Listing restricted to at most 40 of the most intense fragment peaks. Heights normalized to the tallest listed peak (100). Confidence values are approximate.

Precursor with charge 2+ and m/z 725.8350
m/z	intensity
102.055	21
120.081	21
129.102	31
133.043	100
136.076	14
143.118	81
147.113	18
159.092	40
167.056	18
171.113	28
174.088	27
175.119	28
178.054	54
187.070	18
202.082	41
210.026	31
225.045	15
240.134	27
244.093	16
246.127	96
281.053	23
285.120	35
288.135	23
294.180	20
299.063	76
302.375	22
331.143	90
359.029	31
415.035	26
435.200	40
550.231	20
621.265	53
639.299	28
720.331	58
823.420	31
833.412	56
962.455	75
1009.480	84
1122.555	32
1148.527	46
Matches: {"NSTWELVADMER": 0.99}
Elemental formula: C61H95N17O22S; Monoisotopic mass: 1449.6558 Da; Mass error: -0.3 ppm; Matched intensity: 34%; Bond coverage: 9 of 11; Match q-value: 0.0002; Precursor neutral mass: 1449.655 Da; Stretches of unproven order: N1-S2, M10-E11
Peaks accounted for: imm(E) 102.055; imm(W) 159.092; a2 174.088; y1 175.119; b2 202.082; b3-H2O 285.120; y3 435.200; y4 550.231; y5 621.265; y6 720.331; y7 833.412; y8 962.455; y9 1148.527

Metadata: Proteins were digested with trypsin. Spectra from Orbitrap Fusion. The peak lists were processed by MaxQuant, which moves fragments of known charge to their 1+ m/z.